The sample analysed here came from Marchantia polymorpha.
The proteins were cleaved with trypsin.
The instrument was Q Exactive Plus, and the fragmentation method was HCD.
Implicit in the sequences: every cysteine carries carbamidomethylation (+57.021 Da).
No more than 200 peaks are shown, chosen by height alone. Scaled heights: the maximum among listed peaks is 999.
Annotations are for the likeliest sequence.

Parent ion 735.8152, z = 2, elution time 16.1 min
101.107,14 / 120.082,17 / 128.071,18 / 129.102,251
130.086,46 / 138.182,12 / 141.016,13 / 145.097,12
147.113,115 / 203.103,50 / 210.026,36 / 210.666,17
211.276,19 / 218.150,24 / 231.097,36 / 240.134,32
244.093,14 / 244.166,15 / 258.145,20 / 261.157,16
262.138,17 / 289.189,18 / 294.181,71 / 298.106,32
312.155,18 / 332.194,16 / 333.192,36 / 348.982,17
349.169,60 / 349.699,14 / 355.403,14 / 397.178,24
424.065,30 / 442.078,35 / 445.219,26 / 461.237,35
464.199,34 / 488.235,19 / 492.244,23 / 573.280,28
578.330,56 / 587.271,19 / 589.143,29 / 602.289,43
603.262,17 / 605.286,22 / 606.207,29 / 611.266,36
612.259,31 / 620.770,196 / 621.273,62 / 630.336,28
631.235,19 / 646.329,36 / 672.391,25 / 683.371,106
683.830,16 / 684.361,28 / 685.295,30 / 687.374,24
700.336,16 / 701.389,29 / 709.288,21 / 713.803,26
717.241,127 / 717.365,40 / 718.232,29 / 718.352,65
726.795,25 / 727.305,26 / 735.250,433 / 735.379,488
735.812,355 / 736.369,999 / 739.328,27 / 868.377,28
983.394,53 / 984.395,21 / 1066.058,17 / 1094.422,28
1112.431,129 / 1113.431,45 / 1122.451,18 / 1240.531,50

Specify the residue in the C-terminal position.
K = lysine.

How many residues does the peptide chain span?
The peptide has 12 residues.

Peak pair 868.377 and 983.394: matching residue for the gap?
gap=115.017; residue=aspartate (D); residue mass=115.027

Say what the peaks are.
147.113 → y1+ +K
262.138 → y2+ +D
349.169 → y3+ +S
464.199 → y4+ +D
611.266 → y5+ +F
739.328 → y6+ +Q
868.377 → y7+ +E
983.394 → y8+ +D
1112.431 → y9+ +E
1240.531 → y10+ +K
620.770 → y10++
685.295 → y11++ +E
231.097 → b2+ +TE
488.235 → b4+ +KE
603.262 → b5+ +D
1122.451 → b9+
129.102 → y1-H2O+
130.086 → y1-NH3+
1094.422 → y9-H2O+
612.259 → y10-NH3++
203.103 → a2+
727.305 → parent-NH3++
735.812 → parent++
101.107 → imm K
120.082 → imm F
621.273 → y10++ isotope
984.395 → y8+ isotope
1113.431 → y9+ isotope

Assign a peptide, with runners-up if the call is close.
TEKEDEQFDSDK
How sure: secure

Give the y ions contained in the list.
y1, y2, y3, y4, y5, y6, y7, y8, y9, y10 and y11.

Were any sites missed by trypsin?
The missed-cleavage count is 1, with no cut after K3.

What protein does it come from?
Mo25-like protein (Mp_7g00510, A0AAF6BUS1), residues 318 to 329.